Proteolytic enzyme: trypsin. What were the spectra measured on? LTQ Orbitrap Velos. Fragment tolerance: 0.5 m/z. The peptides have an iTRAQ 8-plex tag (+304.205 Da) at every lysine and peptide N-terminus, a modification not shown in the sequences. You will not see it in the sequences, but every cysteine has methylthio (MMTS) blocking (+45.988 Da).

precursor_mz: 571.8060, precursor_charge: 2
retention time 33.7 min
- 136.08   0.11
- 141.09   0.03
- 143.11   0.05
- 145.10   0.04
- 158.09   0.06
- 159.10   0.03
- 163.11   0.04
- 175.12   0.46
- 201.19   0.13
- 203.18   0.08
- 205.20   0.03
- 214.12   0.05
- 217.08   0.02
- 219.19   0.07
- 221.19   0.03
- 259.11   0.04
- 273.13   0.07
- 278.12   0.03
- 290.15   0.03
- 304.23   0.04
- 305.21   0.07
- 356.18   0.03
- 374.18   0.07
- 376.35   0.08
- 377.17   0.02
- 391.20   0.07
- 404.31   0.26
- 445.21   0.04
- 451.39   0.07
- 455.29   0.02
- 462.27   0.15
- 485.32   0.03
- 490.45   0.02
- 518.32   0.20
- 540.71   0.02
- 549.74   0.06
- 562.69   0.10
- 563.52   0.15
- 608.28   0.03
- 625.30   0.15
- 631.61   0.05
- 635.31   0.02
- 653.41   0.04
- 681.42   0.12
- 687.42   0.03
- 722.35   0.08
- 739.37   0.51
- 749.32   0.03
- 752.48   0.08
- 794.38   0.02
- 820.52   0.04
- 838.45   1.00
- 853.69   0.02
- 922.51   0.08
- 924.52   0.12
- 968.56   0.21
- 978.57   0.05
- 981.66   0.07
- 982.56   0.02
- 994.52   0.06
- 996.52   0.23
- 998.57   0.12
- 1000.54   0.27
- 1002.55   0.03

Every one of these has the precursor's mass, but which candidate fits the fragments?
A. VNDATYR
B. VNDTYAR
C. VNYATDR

The answer is VNYATDR, option C.

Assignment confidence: 99%
Marked peaks: [(739.37, "y6+"), (175.12, "y1+"), (404.31, "b1+"), (968.56, "b6+"), (518.32, "b2+"), (625.30, "y5+"), (462.27, "y4+"), (681.42, "b3+"), (136.08, "imm(Y)"), (562.69, "prec-H2O++"), (722.35, "y6-NH3+"), (752.48, "b4+"), (376.35, "a1+"), (391.20, "y3+"), (374.18, "y3-NH3+"), (273.13, "y2-NH3+"), (158.09, "y1-NH3+"), (445.21, "y4-NH3+"), (653.41, "a3+"), (290.15, "y2+"), (608.28, "y5-NH3+"), (490.45, "a2+")]